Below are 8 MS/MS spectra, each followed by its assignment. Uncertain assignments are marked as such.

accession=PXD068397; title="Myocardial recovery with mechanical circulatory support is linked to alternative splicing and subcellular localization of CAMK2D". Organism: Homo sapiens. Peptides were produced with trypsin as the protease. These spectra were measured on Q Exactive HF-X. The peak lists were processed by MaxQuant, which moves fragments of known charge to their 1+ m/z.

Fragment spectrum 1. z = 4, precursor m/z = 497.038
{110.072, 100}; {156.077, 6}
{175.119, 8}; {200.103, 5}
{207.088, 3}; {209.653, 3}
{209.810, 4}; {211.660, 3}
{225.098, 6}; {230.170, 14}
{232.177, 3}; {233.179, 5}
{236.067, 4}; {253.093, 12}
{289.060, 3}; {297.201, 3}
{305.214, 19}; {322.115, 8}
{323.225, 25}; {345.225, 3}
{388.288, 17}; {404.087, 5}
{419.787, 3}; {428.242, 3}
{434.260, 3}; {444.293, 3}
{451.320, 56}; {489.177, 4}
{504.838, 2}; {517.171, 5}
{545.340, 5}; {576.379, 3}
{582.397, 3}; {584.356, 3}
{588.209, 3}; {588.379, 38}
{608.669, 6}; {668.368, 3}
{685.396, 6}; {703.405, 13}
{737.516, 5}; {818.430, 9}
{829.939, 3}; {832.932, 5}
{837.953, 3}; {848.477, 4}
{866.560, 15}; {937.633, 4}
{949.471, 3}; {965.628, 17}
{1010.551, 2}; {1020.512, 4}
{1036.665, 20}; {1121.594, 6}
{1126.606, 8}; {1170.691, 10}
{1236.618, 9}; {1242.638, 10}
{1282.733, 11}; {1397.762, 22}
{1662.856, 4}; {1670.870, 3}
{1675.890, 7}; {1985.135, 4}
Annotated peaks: y_1+ = 451.320, y_2+ = 588.379, y_3+ = 703.405, y_4+ = 818.430, y_5+ = 949.471, y_6+ = 1020.512, b_1+ = 737.516, b_2+ = 866.560, b_3+ = 965.628, b_4+ = 1036.665, b_5++ = 584.356, b_6+ = 1282.733, b_7+ = 1397.762, y_3-H2O+ = 685.396, a_3+ = 937.633, parent+ = 1985.135, DH-CO internal = 225.098, DH internal = 253.093, imm H = 110.072, whole tag = 305.214
Suggested sequence: (+304.21)-K(+304.21)EVAMDDHK(+304.21)
Match confidence: very high
Calculated mass: 1984.1233 Da
Intensity explained: 61%
Protein's organism: Homo sapiens
Order taken from the database: none

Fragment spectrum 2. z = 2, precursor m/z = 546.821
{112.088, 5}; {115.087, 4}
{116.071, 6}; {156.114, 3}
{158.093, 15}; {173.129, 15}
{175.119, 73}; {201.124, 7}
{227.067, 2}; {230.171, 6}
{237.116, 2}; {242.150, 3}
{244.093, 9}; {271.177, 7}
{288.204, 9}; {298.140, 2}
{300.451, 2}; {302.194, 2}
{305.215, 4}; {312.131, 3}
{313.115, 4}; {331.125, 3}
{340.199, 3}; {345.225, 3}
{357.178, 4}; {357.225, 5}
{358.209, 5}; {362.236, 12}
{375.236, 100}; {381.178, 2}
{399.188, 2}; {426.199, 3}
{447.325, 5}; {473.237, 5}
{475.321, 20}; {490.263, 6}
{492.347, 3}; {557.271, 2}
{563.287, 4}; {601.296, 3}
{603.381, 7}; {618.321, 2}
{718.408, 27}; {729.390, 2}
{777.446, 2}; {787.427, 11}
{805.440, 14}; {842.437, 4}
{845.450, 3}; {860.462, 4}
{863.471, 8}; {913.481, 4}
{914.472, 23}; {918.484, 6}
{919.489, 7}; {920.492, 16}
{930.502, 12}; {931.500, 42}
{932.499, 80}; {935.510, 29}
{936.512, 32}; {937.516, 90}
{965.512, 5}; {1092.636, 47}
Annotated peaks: y_1+ = 175.119, y_2+ = 288.204, y_3+ = 375.236, y_4+ = 490.263, y_5+ = 618.321, b_1+ = 362.236, b_2+ = 475.321, b_3+ = 603.381, b_4+ = 718.408, b_5+ = 805.440, y_1-NH3+ = 158.093, y_2-NH3+ = 271.177, y_3-H2O+ = 357.225, y_3-NH3+ = 358.209, y_4-NH3+ = 473.237, y_5-NH3+ = 601.296, b_5-H2O+ = 787.427, a_2+ = 447.325, a_5+ = 777.446, parent+ = 1092.636, QDS-H2O internal = 313.115, QDS internal = 331.125, LQD internal = 357.178, imm R-NH3 = 112.088, whole tag = 305.215
Suggested sequence: (+304.21)-GLQDSIR
Match confidence: high
Calculated mass: 1091.6260 Da
Intensity explained: 47%
Protein's organism: Homo sapiens
Order taken from the database: none

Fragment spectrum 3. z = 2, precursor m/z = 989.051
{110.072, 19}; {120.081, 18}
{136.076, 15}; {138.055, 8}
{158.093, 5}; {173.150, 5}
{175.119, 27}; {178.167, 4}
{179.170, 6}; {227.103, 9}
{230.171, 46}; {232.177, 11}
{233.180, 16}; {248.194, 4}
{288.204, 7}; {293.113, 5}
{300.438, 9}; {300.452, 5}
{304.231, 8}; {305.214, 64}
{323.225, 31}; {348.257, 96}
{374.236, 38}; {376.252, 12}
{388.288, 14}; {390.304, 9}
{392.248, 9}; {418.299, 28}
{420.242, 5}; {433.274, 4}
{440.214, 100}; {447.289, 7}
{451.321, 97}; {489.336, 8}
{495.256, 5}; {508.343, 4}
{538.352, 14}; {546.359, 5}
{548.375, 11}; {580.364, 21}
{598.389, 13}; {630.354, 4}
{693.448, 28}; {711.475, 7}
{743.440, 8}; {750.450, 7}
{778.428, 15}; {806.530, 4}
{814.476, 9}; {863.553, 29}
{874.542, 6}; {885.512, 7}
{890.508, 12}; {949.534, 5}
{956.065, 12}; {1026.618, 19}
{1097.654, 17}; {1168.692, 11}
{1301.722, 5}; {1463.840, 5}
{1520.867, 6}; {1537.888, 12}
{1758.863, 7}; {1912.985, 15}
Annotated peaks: nothing assigned
Suggested sequence: unidentified

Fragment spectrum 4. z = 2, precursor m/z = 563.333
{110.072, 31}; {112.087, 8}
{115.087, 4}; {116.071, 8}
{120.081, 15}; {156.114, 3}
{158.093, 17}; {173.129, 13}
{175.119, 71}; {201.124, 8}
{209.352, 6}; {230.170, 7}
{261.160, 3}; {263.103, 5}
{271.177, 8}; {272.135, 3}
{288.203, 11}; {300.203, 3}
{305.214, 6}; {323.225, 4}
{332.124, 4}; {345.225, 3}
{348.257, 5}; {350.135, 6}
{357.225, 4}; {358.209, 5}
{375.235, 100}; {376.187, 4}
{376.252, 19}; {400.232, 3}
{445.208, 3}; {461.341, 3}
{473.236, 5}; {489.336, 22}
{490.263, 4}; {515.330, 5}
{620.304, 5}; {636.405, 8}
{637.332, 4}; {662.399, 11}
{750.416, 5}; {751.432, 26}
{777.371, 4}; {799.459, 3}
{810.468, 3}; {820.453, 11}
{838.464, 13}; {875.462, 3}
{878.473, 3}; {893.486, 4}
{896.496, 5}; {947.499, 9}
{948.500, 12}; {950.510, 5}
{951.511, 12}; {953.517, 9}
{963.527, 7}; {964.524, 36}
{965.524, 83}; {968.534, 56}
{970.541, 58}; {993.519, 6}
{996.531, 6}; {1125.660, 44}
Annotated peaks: y_1+ = 175.119, y_2+ = 288.203, y_3+ = 375.235, y_4+ = 490.263, y_5+ = 637.332, y_6+ = 750.416, b_1+ = 376.252, b_2+ = 489.336, b_3+ = 636.405, b_4+ = 751.432, b_5+ = 838.464, y_1-NH3+ = 158.093, y_2-NH3+ = 271.177, y_3-H2O+ = 357.225, y_3-NH3+ = 358.209, y_4-NH3+ = 473.236, y_5-NH3+ = 620.304, b_5-H2O+ = 820.453, a_1+ = 348.257, a_2+ = 461.341, a_5+ = 810.468, parent+ = 1125.660, SL-CO internal = 173.129, SL internal = 201.124, IF internal = 261.160, FD internal = 263.103, FDS-H2O internal = 332.124, FDS internal = 350.135, IFD internal = 376.187, imm R-NH3 = 112.087, imm F = 120.081, whole tag = 305.214
Suggested sequence: (+304.21)-AIFDSLR
Match confidence: moderate
Runners-up: (+304.21)-ALFDSLR [very low]

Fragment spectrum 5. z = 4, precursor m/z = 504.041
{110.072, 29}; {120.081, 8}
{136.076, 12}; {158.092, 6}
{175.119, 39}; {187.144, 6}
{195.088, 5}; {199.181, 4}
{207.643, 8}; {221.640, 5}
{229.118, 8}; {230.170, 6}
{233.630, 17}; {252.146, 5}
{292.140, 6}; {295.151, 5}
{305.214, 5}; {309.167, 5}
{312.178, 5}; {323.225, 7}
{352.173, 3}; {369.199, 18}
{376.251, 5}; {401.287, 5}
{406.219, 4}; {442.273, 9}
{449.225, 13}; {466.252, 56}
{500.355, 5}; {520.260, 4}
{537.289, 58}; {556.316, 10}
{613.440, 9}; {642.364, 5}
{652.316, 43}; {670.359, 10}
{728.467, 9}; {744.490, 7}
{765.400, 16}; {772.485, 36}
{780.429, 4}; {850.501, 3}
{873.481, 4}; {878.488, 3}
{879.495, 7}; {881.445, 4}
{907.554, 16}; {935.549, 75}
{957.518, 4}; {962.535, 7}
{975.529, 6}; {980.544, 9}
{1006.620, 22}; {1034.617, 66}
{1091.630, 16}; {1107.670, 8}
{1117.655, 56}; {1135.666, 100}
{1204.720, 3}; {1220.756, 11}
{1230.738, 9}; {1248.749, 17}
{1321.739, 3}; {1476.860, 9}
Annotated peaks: nothing assigned
Suggested sequence: no peptide assigned

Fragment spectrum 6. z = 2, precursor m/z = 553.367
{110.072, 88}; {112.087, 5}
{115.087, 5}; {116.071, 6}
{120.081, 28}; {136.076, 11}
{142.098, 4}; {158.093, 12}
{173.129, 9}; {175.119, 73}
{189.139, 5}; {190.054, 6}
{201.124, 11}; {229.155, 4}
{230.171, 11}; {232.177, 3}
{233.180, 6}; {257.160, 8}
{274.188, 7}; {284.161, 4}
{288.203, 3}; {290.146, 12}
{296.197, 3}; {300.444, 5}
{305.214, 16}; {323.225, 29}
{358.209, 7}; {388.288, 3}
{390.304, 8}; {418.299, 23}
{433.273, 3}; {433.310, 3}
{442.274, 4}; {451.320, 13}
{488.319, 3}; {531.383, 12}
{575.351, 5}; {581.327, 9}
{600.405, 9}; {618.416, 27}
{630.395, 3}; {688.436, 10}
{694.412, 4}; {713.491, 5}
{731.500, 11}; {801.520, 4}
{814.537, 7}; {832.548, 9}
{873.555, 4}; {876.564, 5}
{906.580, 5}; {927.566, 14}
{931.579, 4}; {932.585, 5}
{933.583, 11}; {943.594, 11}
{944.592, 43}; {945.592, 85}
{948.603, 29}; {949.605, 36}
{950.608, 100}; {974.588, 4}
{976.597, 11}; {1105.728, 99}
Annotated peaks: y_1+ = 175.119, y_2+ = 274.188, y_4+ = 488.319, y_5+ = 575.351, y_6+ = 688.436, b_1+ = 418.299, b_2+ = 531.383, b_3+ = 618.416, b_4+ = 731.500, b_5+ = 832.548, y_1-NH3+ = 158.093, y_2-NH3+ = 257.160, y_3-NH3+ = 358.209, b_3-H2O+ = 600.405, b_4-H2O+ = 713.491, b_5-H2O+ = 814.537, a_1+ = 390.304, parent+ = 1105.728, imm R-NH3 = 112.087, whole tag = 305.214
Suggested sequence: (+304.21)-LLSITVR
Match confidence: high
Calculated mass: 1104.7191 Da
Intensity explained: 35%
Protein's organism: Homo sapiens
Order taken from the database: none

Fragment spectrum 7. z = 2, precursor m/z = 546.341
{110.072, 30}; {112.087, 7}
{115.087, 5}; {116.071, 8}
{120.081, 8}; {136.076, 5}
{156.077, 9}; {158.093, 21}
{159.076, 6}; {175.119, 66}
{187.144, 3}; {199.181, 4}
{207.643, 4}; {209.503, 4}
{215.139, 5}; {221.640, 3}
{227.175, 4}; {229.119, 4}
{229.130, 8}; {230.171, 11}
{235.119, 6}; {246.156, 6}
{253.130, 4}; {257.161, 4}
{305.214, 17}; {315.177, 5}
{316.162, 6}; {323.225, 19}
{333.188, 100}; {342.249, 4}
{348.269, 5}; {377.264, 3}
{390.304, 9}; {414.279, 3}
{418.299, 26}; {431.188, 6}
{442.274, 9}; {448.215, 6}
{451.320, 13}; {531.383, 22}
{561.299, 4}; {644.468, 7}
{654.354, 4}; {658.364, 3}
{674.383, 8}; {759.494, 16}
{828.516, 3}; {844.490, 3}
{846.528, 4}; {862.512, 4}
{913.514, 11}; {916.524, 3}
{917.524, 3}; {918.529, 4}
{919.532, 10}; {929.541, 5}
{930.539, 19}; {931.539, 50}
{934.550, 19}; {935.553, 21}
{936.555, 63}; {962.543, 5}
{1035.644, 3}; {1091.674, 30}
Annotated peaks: y_1+ = 175.119, y_2+ = 246.156, y_3+ = 333.188, y_4+ = 448.215, y_5+ = 561.299, y_6+ = 674.383, b_1+ = 418.299, b_2+ = 531.383, b_3+ = 644.468, b_4+ = 759.494, b_5+ = 846.528, y_1-NH3+ = 158.093, y_2-NH3+ = 229.130, y_3-H2O+ = 315.177, y_3-NH3+ = 316.162, y_4-NH3+ = 431.188, b_5-H2O+ = 828.516, a_1+ = 390.304, parent+ = 1091.674, SA internal = 159.076, IL-CO internal = 199.181, IL internal = 227.175, LD internal = 229.119, imm R-NH3 = 112.087, whole tag = 305.214
Suggested sequence: (+304.21)-LILDSAR
Match confidence: high
Calculated mass: 1090.6671 Da
Intensity explained: 50%
Protein's organism: Homo sapiens
Order taken from the database: none

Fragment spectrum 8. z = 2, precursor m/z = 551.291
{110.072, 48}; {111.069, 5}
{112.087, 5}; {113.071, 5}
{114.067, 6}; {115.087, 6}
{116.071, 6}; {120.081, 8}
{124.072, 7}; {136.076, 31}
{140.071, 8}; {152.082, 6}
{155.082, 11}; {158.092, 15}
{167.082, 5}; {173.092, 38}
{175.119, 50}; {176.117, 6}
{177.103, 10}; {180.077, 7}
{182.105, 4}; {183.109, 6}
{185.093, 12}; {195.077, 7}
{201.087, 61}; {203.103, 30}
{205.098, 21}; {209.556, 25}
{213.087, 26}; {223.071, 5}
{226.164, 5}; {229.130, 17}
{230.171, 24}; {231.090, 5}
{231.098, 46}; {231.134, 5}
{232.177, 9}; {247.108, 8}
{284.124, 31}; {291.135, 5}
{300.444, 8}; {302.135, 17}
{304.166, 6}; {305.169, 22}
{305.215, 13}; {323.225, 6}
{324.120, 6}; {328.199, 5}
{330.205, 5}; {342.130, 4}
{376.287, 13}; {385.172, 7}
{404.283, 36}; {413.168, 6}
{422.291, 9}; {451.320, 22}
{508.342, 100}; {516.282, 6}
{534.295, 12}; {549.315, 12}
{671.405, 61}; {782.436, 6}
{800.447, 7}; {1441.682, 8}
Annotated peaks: nothing assigned
Suggested sequence: unknown